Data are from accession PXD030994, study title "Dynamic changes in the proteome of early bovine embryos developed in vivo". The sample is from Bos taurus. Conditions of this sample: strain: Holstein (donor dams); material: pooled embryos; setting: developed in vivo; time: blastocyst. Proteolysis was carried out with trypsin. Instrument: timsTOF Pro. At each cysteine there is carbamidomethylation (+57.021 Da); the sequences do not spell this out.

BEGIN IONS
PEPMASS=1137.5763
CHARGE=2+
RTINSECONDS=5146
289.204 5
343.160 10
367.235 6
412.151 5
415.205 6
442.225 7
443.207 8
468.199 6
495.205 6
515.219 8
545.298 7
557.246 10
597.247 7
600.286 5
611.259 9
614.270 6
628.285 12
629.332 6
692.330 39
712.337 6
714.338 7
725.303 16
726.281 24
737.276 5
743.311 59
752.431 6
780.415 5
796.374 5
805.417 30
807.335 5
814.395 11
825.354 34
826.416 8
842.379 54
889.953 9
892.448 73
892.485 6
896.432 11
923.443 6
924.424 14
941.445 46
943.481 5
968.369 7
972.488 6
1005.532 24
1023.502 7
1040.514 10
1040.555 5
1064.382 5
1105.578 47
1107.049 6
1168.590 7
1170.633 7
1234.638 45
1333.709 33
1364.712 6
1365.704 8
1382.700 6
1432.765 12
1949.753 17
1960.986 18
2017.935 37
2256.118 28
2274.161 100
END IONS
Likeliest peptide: DVVENGEVVVQTLSLM[+15.9949]EQLR, probability 99%
Mods: oxidation on M16; Taxon: Bos taurus; Residues the ladder does not order: D1-V3, Q11-T12, E17-R20
Annotated peaks: 343.160 [int. VEN]; 442.225 [int. VVEN]; 443.207 [b_4+]; 545.298 [y_4+]; 557.246 [b_5+]; 597.247 [b_6-NH3+]; 614.270 [b_6+]; 692.330 [y_5+]; 725.303 [b_7-H2O+]; 726.281 [b_7-NH3+]; 743.311 [b_7+]; 805.417 [y_6+]; 825.354 [b_8-NH3+]; 842.379 [b_8+]; 892.448 [y_7+]; 923.443 [b_9-H2O+]; 924.424 [b_9-NH3+]; 941.445 [b_9+]; 972.488 [y_17-NH3++]; 1005.532 [y_8+]; 1023.502 [b_10-NH3+]; 1040.514 [b_10+]; 1105.578 [precursor-CH4SO++]; 1170.633 [y_10-CH4SO+]; 1234.638 [y_10+]; 1333.709 [y_11+]; 1382.700 [b_13+]; 1432.765 [y_12+]; 1960.986 [y_17+]